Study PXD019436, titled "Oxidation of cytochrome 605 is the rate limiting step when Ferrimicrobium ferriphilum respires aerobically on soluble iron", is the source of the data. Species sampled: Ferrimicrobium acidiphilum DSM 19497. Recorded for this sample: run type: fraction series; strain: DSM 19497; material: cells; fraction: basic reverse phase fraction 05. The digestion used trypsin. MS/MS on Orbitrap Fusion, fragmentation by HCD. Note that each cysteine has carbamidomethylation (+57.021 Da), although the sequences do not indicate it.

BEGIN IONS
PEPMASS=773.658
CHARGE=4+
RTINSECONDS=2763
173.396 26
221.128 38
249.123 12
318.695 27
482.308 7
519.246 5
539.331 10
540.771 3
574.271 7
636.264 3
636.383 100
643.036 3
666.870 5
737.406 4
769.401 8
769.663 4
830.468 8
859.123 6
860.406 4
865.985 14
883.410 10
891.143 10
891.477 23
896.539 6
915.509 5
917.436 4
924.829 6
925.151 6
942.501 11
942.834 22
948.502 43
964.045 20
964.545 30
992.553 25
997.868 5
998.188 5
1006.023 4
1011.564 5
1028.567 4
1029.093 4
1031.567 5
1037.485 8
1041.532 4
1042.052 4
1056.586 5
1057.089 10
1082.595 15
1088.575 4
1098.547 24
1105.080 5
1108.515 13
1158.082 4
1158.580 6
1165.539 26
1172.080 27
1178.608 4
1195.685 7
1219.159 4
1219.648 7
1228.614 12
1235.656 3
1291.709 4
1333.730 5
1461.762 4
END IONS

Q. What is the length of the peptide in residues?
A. 32 residues.

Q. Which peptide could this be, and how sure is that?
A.
#1 TFATPHGGGGPGAGPVAVVEHLADFLPGPLPR, probability 99%

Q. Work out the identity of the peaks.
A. 221.128 (a2), 249.123 (b2), 318.695 (y6++), 482.308 (y4), 519.246 (b12++), 539.331 (y5), 574.271 (b14-H2O++), 636.383 (y6), 643.036 (y18+++), 666.870 (y12++), 769.401 (precursor-NH3++++), 830.468 (y15++), 865.985 (y16++), 883.410 (b10), 891.143 (y28+++), 891.477 (y28+++ M+1), 896.539 (y8), 915.509 (y17++), 924.829 (y29+++), 948.502 (y30+++), 964.045 (y18++), 964.545 (y18++ M+1), 992.553 (y19++), 1011.564 (y9), 1037.485 (b12), 1056.586 (y21++), 1057.089 (y21++ M+1), 1082.595 (y10), 1098.547 (b24++), 1108.515 (b13), 1165.539 (b14), 1172.080 (b25++), 1195.685 (y11), 1219.159 (y26++), 1228.614 (b26++), 1461.762 (y13)

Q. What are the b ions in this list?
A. b2, b10, b12, b13, b14, b24, b25 and b26.